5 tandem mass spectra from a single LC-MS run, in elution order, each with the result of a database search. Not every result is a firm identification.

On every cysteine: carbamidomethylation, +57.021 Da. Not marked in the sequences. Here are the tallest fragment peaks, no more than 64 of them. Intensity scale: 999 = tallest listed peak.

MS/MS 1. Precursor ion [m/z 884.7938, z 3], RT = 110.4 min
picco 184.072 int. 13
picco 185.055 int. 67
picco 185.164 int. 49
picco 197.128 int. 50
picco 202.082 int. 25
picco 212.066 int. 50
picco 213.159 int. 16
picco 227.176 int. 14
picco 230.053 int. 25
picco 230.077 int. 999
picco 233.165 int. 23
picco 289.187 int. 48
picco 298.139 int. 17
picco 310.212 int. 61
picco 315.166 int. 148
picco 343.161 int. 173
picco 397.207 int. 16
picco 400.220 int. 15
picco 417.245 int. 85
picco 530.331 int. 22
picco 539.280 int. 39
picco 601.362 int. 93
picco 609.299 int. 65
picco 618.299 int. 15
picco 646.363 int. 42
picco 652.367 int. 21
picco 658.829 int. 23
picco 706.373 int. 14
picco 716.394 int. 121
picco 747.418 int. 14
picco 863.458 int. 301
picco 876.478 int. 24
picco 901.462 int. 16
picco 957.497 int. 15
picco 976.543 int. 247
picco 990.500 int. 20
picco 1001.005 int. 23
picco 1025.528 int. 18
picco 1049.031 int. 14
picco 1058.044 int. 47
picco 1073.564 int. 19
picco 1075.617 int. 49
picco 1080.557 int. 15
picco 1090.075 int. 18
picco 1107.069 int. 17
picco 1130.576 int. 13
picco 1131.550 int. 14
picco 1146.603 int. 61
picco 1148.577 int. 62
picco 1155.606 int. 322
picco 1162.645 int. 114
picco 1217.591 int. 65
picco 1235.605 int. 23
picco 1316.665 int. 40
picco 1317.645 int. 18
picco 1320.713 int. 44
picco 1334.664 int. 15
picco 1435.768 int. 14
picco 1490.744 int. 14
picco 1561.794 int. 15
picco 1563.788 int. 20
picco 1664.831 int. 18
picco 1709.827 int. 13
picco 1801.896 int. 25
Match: NN[Deamidated]IPVIAQHTGADSASVIFDAIQAAK (prob. 65%); else N[Deamidated]NIPVIAQHTGADSASVIFDAIQAAK (prob. 35%)
Too few site-determining ions to place the modification firmly.
Protein's organism: Escherichia coli
What each peak is (top candidate):
picco 184.072 int. 13 ?
picco 185.055 int. 67 ?
picco 185.164 int. 49 VI-CO internal
picco 197.128 int. 50 PV internal
picco 202.082 int. 25 a2
picco 212.066 int. 50 b2-H2O
picco 213.159 int. 16 VI internal
picco 227.176 int. 14 ?
picco 230.053 int. 25 ?
picco 230.077 int. 999 b2
picco 233.165 int. 23 ?
picco 289.187 int. 48 y3
picco 298.139 int. 17 ?
picco 310.212 int. 61 IPV internal
picco 315.166 int. 148 a3
picco 343.161 int. 173 b3
picco 397.207 int. 16 ?
picco 400.220 int. 15 y4-NH3
picco 417.245 int. 85 y4
picco 530.331 int. 22 y5
picco 539.280 int. 39 b5
picco 601.362 int. 93 y6
picco 609.299 int. 65 ?
picco 618.299 int. 15 ?
picco 646.363 int. 42 PVIAQH internal
picco 652.367 int. 21 b6
picco 658.829 int. 23 ?
picco 706.373 int. 14 b7-NH3
picco 716.394 int. 121 y7
picco 747.418 int. 14 ?
picco 863.458 int. 301 y8
picco 876.478 int. 24 ?
picco 901.462 int. 16 y18 2+
picco 957.497 int. 15 ?
picco 976.543 int. 247 y9
picco 990.500 int. 20 ?
picco 1001.005 int. 23 y20 2+
picco 1025.528 int. 18 ?
picco 1049.031 int. 14 y21-NH3 2+
picco 1058.044 int. 47 ?
picco 1073.564 int. 19 ?
picco 1075.617 int. 49 y10
picco 1080.557 int. 15 ?
picco 1090.075 int. 18 ?
picco 1107.069 int. 17 y22 2+
picco 1130.576 int. 13 ?
picco 1131.550 int. 14 ?
picco 1146.603 int. 61 b11
picco 1148.577 int. 62 ?
picco 1155.606 int. 322 y23 2+
picco 1162.645 int. 114 y11
picco 1217.591 int. 65 ?
picco 1235.605 int. 23 ?
picco 1316.665 int. 40 ?
picco 1317.645 int. 18 ?
picco 1320.713 int. 44 y13
picco 1334.664 int. 15 ?
picco 1435.768 int. 14 ?
picco 1490.744 int. 14 b15
picco 1561.794 int. 15 ?
picco 1563.788 int. 20 y16
picco 1664.831 int. 18 y17
picco 1709.827 int. 13 ?
picco 1801.896 int. 25 y18

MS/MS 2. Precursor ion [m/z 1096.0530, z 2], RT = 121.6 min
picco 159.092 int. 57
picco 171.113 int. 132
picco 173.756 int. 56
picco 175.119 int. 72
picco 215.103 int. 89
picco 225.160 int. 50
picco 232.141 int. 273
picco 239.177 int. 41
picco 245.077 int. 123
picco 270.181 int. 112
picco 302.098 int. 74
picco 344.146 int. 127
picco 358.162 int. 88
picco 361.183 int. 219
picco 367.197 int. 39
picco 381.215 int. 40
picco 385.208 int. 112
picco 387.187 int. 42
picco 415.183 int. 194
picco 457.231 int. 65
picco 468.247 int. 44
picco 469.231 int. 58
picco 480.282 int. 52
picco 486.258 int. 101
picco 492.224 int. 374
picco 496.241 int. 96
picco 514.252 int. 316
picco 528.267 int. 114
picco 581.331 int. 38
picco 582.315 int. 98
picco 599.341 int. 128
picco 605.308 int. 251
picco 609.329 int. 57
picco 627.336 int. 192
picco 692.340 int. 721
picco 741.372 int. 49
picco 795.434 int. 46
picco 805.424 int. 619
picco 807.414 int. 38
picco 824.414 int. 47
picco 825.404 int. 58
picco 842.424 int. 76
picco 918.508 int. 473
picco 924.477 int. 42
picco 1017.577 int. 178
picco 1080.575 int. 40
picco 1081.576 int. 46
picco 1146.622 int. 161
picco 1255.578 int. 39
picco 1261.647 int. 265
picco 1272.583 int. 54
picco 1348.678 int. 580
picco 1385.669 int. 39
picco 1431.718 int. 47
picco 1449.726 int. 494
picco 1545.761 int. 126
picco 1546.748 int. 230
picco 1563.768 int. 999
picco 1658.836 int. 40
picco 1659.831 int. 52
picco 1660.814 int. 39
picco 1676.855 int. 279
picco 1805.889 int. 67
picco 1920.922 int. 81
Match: GLVDEINTSDEVILSLMEGR isolated at M+1 (prob. 99%)
Modifications: none
Protein's organism: Escherichia coli
Stretches of unproven order: G1-L2
What each peak is:
picco 159.092 int. 57 ?
picco 171.113 int. 132 b2
picco 173.756 int. 56 ?
picco 175.119 int. 72 y1
picco 215.103 int. 89 VD internal
picco 225.160 int. 50 ?
picco 232.141 int. 273 y2
picco 239.177 int. 41 ?
picco 245.077 int. 123 DE internal
picco 270.181 int. 112 b3
picco 302.098 int. 74 ?
picco 344.146 int. 127 VDE internal
picco 358.162 int. 88 DEI internal
picco 361.183 int. 219 y3
picco 367.197 int. 39 b4-H2O
picco 381.215 int. 40 ?
picco 385.208 int. 112 b4
picco 387.187 int. 42 ?
picco 415.183 int. 194 ?
picco 457.231 int. 65 LVDE internal
picco 468.247 int. 44 ?
picco 469.231 int. 58 ?
picco 480.282 int. 52 ?
picco 486.258 int. 101 a5
picco 492.224 int. 374 y4
picco 496.241 int. 96 b5-H2O
picco 514.252 int. 316 b5
picco 528.267 int. 114 ?
picco 581.331 int. 38 ?
picco 582.315 int. 98 ?
picco 599.341 int. 128 a6
picco 605.308 int. 251 y5
picco 609.329 int. 57 b6-H2O
picco 627.336 int. 192 b6
picco 692.340 int. 721 y6
picco 741.372 int. 49 b7
picco 795.434 int. 46 ?
picco 805.424 int. 619 y7
picco 807.414 int. 38 ?
picco 824.414 int. 47 b8-H2O
picco 825.404 int. 58 b8-NH3
picco 842.424 int. 76 b8
picco 918.508 int. 473 y8
picco 924.477 int. 42 ?
picco 1017.577 int. 178 y9
picco 1080.575 int. 40 ?
picco 1081.576 int. 46 ?
picco 1146.622 int. 161 y10
picco 1255.578 int. 39 b12-NH3
picco 1261.647 int. 265 y11
picco 1272.583 int. 54 ?
picco 1348.678 int. 580 y12
picco 1385.669 int. 39 b13
picco 1431.718 int. 47 y13-H2O
picco 1449.726 int. 494 y13
picco 1545.761 int. 126 y14-H2O
picco 1546.748 int. 230 y14-NH3
picco 1563.768 int. 999 y14
picco 1658.836 int. 40 y15-H2O
picco 1659.831 int. 52 y15-NH3
picco 1660.814 int. 39 ?
picco 1676.855 int. 279 y15
picco 1805.889 int. 67 y16
picco 1920.922 int. 81 y17

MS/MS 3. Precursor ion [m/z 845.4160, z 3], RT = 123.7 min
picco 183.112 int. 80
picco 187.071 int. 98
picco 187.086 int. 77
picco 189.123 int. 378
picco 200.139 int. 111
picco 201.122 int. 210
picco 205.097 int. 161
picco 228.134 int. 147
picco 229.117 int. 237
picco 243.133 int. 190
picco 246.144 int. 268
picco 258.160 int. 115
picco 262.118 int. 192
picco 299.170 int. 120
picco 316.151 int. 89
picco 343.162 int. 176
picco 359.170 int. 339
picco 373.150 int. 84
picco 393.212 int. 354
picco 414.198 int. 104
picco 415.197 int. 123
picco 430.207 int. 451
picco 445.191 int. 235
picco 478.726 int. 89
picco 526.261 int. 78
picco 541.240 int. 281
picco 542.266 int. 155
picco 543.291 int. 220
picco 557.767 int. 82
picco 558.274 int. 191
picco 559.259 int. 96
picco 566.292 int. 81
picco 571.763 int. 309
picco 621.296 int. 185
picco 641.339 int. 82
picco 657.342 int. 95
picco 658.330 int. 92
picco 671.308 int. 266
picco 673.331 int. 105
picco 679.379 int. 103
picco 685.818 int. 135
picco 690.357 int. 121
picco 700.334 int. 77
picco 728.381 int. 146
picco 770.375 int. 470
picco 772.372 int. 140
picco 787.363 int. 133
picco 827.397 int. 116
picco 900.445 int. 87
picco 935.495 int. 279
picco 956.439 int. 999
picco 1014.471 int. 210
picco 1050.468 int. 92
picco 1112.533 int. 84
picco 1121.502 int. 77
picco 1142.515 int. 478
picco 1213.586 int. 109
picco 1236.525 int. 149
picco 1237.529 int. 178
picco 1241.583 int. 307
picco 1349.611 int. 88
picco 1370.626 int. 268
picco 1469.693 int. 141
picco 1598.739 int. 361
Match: DRGNVEVGEWVEVEPFNALFGGL isolated at M+1 (prob. 99%)
Modifications: none
Protein's organism: Escherichia coli
Stretches of unproven order: D1-V5, P15-A18, G22-L23
What each peak is:
picco 183.112 int. 80 ?
picco 187.071 int. 98 GE internal
picco 187.086 int. 77 ?
picco 189.123 int. 378 y2
picco 200.139 int. 111 ?
picco 201.122 int. 210 VE-CO internal
picco 205.097 int. 161 FG internal
picco 228.134 int. 147 y3-H2O
picco 229.117 int. 237 VE internal
picco 243.133 int. 190 ?
picco 246.144 int. 268 y3
picco 258.160 int. 115 ?
picco 262.118 int. 192 FN internal
picco 299.170 int. 120 NAL internal
picco 316.151 int. 89 ?
picco 343.162 int. 176 NVE internal
picco 359.170 int. 339 PFN internal
picco 373.150 int. 84 GEW internal
picco 393.212 int. 354 y4
picco 414.198 int. 104 b8 2+
picco 415.197 int. 123 EWV internal
picco 430.207 int. 451 PFNA internal
picco 445.191 int. 235 ?
picco 478.726 int. 89 b9 2+
picco 526.261 int. 78 ?
picco 541.240 int. 281 ?
picco 542.266 int. 155 b5
picco 543.291 int. 220 PFNAL internal
picco 557.767 int. 82 ?
picco 558.274 int. 191 ?
picco 559.259 int. 96 ?
picco 566.292 int. 81 ?
picco 571.763 int. 309 b10 2+
picco 621.296 int. 185 b11 2+
picco 641.339 int. 82 ?
picco 657.342 int. 95 ?
picco 658.330 int. 92 ?
picco 671.308 int. 266 b6
picco 673.331 int. 105 ?
picco 679.379 int. 103 ?
picco 685.818 int. 135 b12 2+
picco 690.357 int. 121 PFNALF internal
picco 700.334 int. 77 ?
picco 728.381 int. 146 ?
picco 770.375 int. 470 b7
picco 772.372 int. 140 ?
picco 787.363 int. 133 ?
picco 827.397 int. 116 b8
picco 900.445 int. 87 ?
picco 935.495 int. 279 y9
picco 956.439 int. 999 b9
picco 1014.471 int. 210 b18 2+
picco 1050.468 int. 92 ?
picco 1112.533 int. 84 ?
picco 1121.502 int. 77 ?
picco 1142.515 int. 478 b10
picco 1213.586 int. 109 a11
picco 1236.525 int. 149 ?
picco 1237.529 int. 178 ?
picco 1241.583 int. 307 b11
picco 1349.611 int. 88 ?
picco 1370.626 int. 268 b12
picco 1469.693 int. 141 b13
picco 1598.739 int. 361 b14

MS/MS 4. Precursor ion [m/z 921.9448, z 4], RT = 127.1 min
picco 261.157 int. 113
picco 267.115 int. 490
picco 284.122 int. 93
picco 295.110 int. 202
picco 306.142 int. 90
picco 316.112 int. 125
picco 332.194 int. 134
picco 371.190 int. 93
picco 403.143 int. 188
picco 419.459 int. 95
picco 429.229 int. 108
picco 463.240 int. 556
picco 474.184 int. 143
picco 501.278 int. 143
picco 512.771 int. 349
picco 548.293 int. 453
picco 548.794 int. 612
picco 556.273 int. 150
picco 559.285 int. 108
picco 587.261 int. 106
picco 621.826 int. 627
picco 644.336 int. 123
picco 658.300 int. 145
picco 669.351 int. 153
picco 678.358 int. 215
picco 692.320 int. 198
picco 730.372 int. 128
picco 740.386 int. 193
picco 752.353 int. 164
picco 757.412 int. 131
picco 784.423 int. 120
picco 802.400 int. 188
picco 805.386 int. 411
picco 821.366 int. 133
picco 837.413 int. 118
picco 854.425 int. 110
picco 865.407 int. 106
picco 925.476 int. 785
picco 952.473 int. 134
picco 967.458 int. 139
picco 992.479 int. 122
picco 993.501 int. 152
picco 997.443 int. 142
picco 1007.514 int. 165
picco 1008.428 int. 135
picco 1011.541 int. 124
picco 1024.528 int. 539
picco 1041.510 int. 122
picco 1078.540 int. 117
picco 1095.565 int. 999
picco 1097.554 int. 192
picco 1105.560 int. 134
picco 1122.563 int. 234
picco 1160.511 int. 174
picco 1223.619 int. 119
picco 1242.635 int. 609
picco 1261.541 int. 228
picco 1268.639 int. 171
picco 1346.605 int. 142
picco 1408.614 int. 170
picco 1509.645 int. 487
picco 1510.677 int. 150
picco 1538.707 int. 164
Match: LGGAQEIANAVAFLASDEAAYITGETLHVN[Deamidated]GGMYMV (prob. 80%)
What each peak is:
picco 261.157 int. 113 ?
picco 267.115 int. 490 ?
picco 284.122 int. 93 ?
picco 295.110 int. 202 ?
picco 306.142 int. 90 AAY internal
picco 316.112 int. 125 DEA internal
picco 332.194 int. 134 AFL internal
picco 371.190 int. 93 QEI internal
picco 403.143 int. 188 ASDE internal
picco 419.459 int. 95 ?
picco 429.229 int. 108 ?
picco 463.240 int. 556 ?
picco 474.184 int. 143 ?
picco 501.278 int. 143 ?
picco 512.771 int. 349 ?
picco 548.293 int. 453 ?
picco 548.794 int. 612 ?
picco 556.273 int. 150 b6
picco 559.285 int. 108 ?
picco 587.261 int. 106 ?
picco 621.826 int. 627 ?
picco 644.336 int. 123 ?
picco 658.300 int. 145 ?
picco 669.351 int. 153 b7
picco 678.358 int. 215 ?
picco 692.320 int. 198 ?
picco 730.372 int. 128 ?
picco 740.386 int. 193 b8
picco 752.353 int. 164 ?
picco 757.412 int. 131 ?
picco 784.423 int. 120 ?
picco 802.400 int. 188 ?
picco 805.386 int. 411 ?
picco 821.366 int. 133 ?
picco 837.413 int. 118 b9-NH3
picco 854.425 int. 110 b9
picco 865.407 int. 106 ?
picco 925.476 int. 785 b10
picco 952.473 int. 134 ?
picco 967.458 int. 139 ?
picco 992.479 int. 122 ?
picco 993.501 int. 152 ?
picco 997.443 int. 142 ?
picco 1007.514 int. 165 b11-NH3
picco 1008.428 int. 135 y9
picco 1011.541 int. 124 ?
picco 1024.528 int. 539 b11
picco 1041.510 int. 122 ?
picco 1078.540 int. 117 b12-NH3
picco 1095.565 int. 999 b12
picco 1097.554 int. 192 ?
picco 1105.560 int. 134 ?
picco 1122.563 int. 234 ?
picco 1160.511 int. 174 ?
picco 1223.619 int. 119 ?
picco 1242.635 int. 609 b13
picco 1261.541 int. 228 ?
picco 1268.639 int. 171 ?
picco 1346.605 int. 142 ?
picco 1408.614 int. 170 y13
picco 1509.645 int. 487 y14
picco 1510.677 int. 150 ?
picco 1538.707 int. 164 ?

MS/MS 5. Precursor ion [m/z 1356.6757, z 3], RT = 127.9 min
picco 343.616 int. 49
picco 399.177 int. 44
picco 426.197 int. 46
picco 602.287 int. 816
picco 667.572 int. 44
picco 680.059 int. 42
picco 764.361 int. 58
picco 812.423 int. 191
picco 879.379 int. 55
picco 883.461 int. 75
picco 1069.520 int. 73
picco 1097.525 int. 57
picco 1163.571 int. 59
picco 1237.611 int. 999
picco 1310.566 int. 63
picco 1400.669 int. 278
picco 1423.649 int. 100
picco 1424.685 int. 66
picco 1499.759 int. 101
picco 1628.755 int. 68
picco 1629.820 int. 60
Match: TRDLYDDFANVLTQVDTLLMLEVYPAGEAPIPGADSR isolated at M+2 (prob. 80%); else TRDLYDDFAN[Deamidated]VLTQVDTLLMLEVYPAGEAPIPGADSR isolated at M+1 (prob. 10%)
Deamidation and a 13C precursor both add about 1 Da.
Protein's organism: Escherichia coli
What each peak is (top candidate):
picco 343.616 int. 49 ?
picco 399.177 int. 44 ?
picco 426.197 int. 46 PAGEA internal
picco 602.287 int. 816 y6
picco 667.572 int. 44 ?
picco 680.059 int. 42 ?
picco 764.361 int. 58 b6
picco 812.423 int. 191 y8
picco 879.379 int. 55 b7
picco 883.461 int. 75 y9
picco 1069.520 int. 73 y11
picco 1097.525 int. 57 ?
picco 1163.571 int. 59 ?
picco 1237.611 int. 999 y13
picco 1310.566 int. 63 ?
picco 1400.669 int. 278 y14
picco 1423.649 int. 100 ?
picco 1424.685 int. 66 ?
picco 1499.759 int. 101 y15
picco 1628.755 int. 68 ?
picco 1629.820 int. 60 ?

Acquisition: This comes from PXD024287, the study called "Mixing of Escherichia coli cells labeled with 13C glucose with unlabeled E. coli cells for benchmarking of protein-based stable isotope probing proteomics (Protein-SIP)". Derived from Escherichia coli. Conditions of this sample: strain: K-12; material: cell pellet; medium: M9 minimal medium with glucose. The peptides result from digestion with trypsin. Instrument: Q Exactive Plus, HCD.